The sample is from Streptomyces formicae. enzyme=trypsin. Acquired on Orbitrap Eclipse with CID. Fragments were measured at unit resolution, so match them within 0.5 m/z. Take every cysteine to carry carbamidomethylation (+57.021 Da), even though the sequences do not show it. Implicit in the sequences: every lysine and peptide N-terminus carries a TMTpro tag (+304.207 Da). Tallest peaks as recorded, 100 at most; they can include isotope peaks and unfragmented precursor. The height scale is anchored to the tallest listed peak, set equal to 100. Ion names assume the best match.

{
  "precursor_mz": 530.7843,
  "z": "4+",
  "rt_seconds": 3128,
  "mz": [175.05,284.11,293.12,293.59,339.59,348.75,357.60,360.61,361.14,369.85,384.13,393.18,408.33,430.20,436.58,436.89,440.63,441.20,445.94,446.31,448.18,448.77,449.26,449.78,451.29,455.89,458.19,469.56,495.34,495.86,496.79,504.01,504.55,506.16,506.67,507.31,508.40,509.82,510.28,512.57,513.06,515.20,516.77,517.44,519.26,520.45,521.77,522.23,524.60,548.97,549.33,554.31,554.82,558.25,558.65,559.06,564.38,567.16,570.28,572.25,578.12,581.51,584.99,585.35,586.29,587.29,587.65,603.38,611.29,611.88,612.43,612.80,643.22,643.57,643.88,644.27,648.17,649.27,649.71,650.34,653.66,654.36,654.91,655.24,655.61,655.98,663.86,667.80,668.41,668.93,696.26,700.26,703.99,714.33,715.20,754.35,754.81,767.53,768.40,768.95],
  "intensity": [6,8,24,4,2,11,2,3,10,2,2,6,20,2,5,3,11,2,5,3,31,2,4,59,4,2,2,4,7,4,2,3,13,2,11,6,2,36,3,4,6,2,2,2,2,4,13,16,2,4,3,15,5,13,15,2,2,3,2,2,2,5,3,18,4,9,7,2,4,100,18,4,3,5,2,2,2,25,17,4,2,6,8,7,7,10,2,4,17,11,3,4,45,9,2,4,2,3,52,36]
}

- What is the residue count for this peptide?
  16 amino acid residues.

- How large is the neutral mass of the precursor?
  The calculation (m/z − 1.00728) × 4 returns 2119.108 Da.

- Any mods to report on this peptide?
  Modifications to report: none.

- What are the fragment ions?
  175.05 -> y1+, 293.12 -> y5++, 361.14 -> y3+, 408.33 -> b8+++, 448.18 -> y4+, 449.78 -> y8++, 554.31 -> b7++ or y15+++, 585.35 -> y5+, 586.29 -> y5+ isotope, 611.88 -> b8++, 668.41 -> b9++, 703.99 -> b10++, 714.33 -> y6+, 715.20 -> y6+ isotope, 768.40 -> b11++

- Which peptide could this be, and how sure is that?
  RLPLHADDLAEHSADR
Chance of being right: 99%

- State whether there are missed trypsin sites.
  Uncut after R1; total 1.